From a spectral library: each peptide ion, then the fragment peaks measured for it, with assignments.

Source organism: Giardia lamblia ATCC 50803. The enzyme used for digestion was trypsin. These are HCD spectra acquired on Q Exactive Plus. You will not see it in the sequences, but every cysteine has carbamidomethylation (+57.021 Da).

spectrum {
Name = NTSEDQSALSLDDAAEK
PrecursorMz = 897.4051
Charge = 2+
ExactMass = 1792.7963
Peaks
- [1578.706, 215] y15
- [1492.691, 173] y14 M+1
- [1491.688, 147] y14
- [1479.629, 167]
- [1380.563, 300]
- [1379.554, 140]
- [1362.637, 396] y13
- [1266.518, 99]
- [1249.637, 230]
- [1248.591, 94]
- [1247.617, 147] y12
- [1230.586, 143] y12-NH3
- [1217.569, 103]
- [1137.468, 158]
- [1136.477, 106]
- [1119.553, 660] y11
- [1095.502, 130]
- [1053.526, 134]
- [1032.522, 492] y10
- [1022.566, 85]
- [1021.450, 139]
- [961.486, 527] y9
- [887.399, 206]
- [861.417, 100]
- [848.399, 1000] y8
- [815.331, 92]
- [803.374, 304]
- [802.374, 254]
- [761.369, 323] y7
- [702.300, 89]
- [648.283, 344] y6
- [620.267, 98]
- [603.243, 136]
- [602.260, 118]
- [590.292, 155]
- [547.200, 135] b5
- [533.257, 224] y5
- [418.231, 241] y4
- [414.160, 214] b4-H2O
- [402.161, 181] int DQSA
- [347.193, 188] y3
- [325.187, 91]
- [313.187, 250]
- [285.120, 176] b3-H2O
- [278.116, 89]
- [276.156, 109] y2
- [267.109, 122]
- [258.145, 96] y2-H2O
- [244.093, 129] int DQ
- [242.149, 180]
- [217.082, 163] int SE
- [216.098, 881] b2
- [200.103, 176]
- [199.071, 96] b2-NH3
- [198.087, 105] b2-H2O
- [188.103, 324] a2
- [179.048, 120]
- [175.119, 184]
- [171.077, 190]
- [147.113, 148] y1
- [143.081, 115] int AA
- [136.076, 147]
- [130.086, 94] y1-NH3
- [129.102, 147] y1-H2O
}
Reliability: very high

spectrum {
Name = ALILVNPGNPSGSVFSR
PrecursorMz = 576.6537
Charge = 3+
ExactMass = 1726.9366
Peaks
- [1104.550, 179] y11
- [1022.510, 262]
- [1021.447, 188]
- [1019.584, 179]
- [922.528, 213]
- [908.364, 568]
- [907.491, 242]
- [886.371, 161]
- [858.378, 205]
- [844.514, 140]
- [836.427, 867] y8
- [821.483, 128]
- [792.449, 265]
- [739.376, 276] y7
- [733.366, 143]
- [679.378, 333]
- [673.364, 164]
- [663.350, 130]
- [652.342, 428] y6
- [578.273, 120]
- [552.775, 189] y11 2+
- [510.291, 382]
- [483.783, 117]
- [418.717, 304] y8 2+
- [411.296, 160] b4
- [409.219, 133] y3
- [383.165, 125] int NPGN
- [362.100, 180]
- [331.139, 186]
- [298.212, 341] b3
- [269.124, 382] int NPG
- [267.133, 139]
- [263.139, 157]
- [245.131, 223]
- [243.132, 135]
- [237.123, 379]
- [228.134, 252]
- [227.175, 349]
- [217.137, 826]
- [215.140, 240]
- [213.160, 126]
- [212.103, 142]
- [211.144, 136]
- [201.123, 321]
- [200.067, 150]
- [199.181, 569]
- [199.108, 120]
- [197.129, 187]
- [187.144, 206]
- [185.165, 224]
- [185.129, 592] b2
- [175.119, 453] y1
- [173.129, 318]
- [171.113, 255]
- [166.086, 317]
- [159.092, 123]
- [157.133, 512] a2
- [147.113, 356]
- [147.077, 148]
- [143.118, 127]
- [136.076, 577]
- [130.086, 192]
- [129.102, 434]
- [120.081, 1000] immonium F
}
Reliability: very high

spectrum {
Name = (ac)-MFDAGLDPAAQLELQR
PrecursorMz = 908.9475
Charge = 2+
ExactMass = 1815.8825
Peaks
- [1310.706, 82] y12
- [1141.590, 92]
- [1140.601, 368] y10
- [1025.572, 1000] y9
- [906.744, 74]
- [904.786, 85]
- [904.307, 94]
- [904.055, 185]
- [899.541, 89]
- [884.736, 84]
- [857.493, 76] y7
- [787.486, 94]
- [749.861, 67]
- [746.464, 61]
- [730.451, 67]
- [701.423, 67]
- [691.430, 82]
- [686.419, 64]
- [676.669, 56]
- [669.617, 56]
- [669.412, 59]
- [665.661, 54]
- [663.207, 59]
- [658.395, 67] y5
- [653.399, 86]
- [648.647, 52]
- [647.602, 51]
- [647.208, 75]
- [646.396, 54]
- [641.903, 62]
- [638.594, 174]
- [637.894, 99]
- [625.187, 72]
- [616.127, 52]
- [602.377, 56]
- [575.761, 61]
- [575.357, 66]
- [571.551, 63]
- [564.213, 259] b5
- [548.588, 51]
- [513.279, 54]
- [507.190, 235] b4
- [436.153, 256] b3
- [357.172, 61]
- [334.141, 70] int FDA
- [328.224, 70]
- [321.127, 62] b2
- [263.102, 354]
- [244.092, 53] int DAG
- [243.134, 65]
- [239.071, 64]
- [215.138, 85]
- [213.087, 52]
- [212.103, 86]
- [199.144, 161]
- [197.128, 79]
- [195.113, 81]
- [187.144, 56]
- [183.149, 64]
- [175.119, 75] y1
- [171.149, 65]
- [169.134, 90]
- [136.076, 76]
- [131.085, 53]
}
Reliability: very high

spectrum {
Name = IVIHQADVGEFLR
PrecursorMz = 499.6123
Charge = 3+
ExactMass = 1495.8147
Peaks
- [1034.526, 302] y9
- [1017.506, 69] y9-NH3
- [906.470, 225] y8
- [883.383, 279]
- [865.374, 78]
- [855.384, 93]
- [835.432, 124] y7
- [777.426, 382] b7
- [720.410, 120] y6
- [720.303, 351]
- [702.305, 69]
- [695.410, 56]
- [690.383, 65]
- [664.343, 122]
- [642.837, 79] y11 2+
- [630.416, 103]
- [621.336, 841] y5
- [605.294, 124]
- [591.367, 64] b5
- [589.335, 168]
- [586.297, 352] y10 2+
- [577.292, 67] y10-H2O 2+
- [568.777, 123]
- [565.267, 191]
- [564.315, 150] y4
- [470.300, 53]
- [463.303, 72] b4
- [452.189, 164] int HQAD
- [435.270, 367] y3
- [420.782, 158]
- [389.218, 55] b7 2+
- [379.208, 134] int IHQ
- [350.219, 109] int VIH
- [288.203, 131] y2
- [266.125, 123] int HQ
- [251.150, 328] int IH
- [249.160, 55]
- [244.165, 151]
- [234.123, 91]
- [229.118, 73]
- [227.176, 87]
- [226.119, 72]
- [223.155, 79] int IH-CO
- [213.160, 219] b2
- [201.123, 157]
- [199.181, 114]
- [187.108, 66]
- [187.071, 98] int AD
- [185.165, 586] a2
- [183.149, 72]
- [175.119, 276] y1
- [173.128, 84]
- [171.113, 60]
- [166.062, 143]
- [159.076, 118] int AD-CO
- [157.134, 52]
- [147.113, 146]
- [143.118, 116]
- [136.076, 1000]
- [130.086, 66]
- [130.065, 57]
- [129.103, 307]
- [120.081, 427] immonium F
- [110.072, 322] immonium H
}
Reliability: very high